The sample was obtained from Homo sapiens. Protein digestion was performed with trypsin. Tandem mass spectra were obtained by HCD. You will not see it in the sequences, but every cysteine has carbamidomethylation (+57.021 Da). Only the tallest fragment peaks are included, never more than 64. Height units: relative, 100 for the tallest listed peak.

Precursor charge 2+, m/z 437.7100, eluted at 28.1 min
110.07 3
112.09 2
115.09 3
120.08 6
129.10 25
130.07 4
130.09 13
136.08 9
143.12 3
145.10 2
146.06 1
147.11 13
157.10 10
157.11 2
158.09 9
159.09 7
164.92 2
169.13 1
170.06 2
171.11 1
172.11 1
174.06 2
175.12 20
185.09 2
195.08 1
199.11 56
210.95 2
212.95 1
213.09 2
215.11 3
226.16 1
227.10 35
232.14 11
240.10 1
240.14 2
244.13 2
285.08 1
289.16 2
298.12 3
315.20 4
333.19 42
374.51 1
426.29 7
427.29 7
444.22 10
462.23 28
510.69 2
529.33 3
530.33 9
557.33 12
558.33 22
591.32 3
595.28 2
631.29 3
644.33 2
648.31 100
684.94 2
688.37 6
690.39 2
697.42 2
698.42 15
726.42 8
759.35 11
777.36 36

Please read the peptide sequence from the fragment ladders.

Converting the precursor at m/z 437.7100 (2+) to neutral mass gives 873.405 Da.

Starting from water plus a proton (19.018), the y series reads from the C-terminus:
y1 175.12: +156.10 = R
y2 232.14: +57.02 = G
y3 333.19: +101.05 = T
y4 462.23: +129.04 = E
y5 648.31: +186.08 = W
y6 777.36: +129.05 = E
Delta (MH+ - last y): 97.05 = P

PEWETGR matches; calculated mass 873.398 Da.

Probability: 90%
Ion assignments:
y1	175.12
y2	232.14
y3	333.19
y4	462.23
y5	648.31
y6	777.36
b2	227.10
y1-H2O	157.11
y1-NH3	158.09
y2-NH3	215.11
y4-H2O	444.22
y5-NH3	631.29
y6-H2O	759.35
a2	199.11
R-NH3 immonium	112.09
W immonium	159.09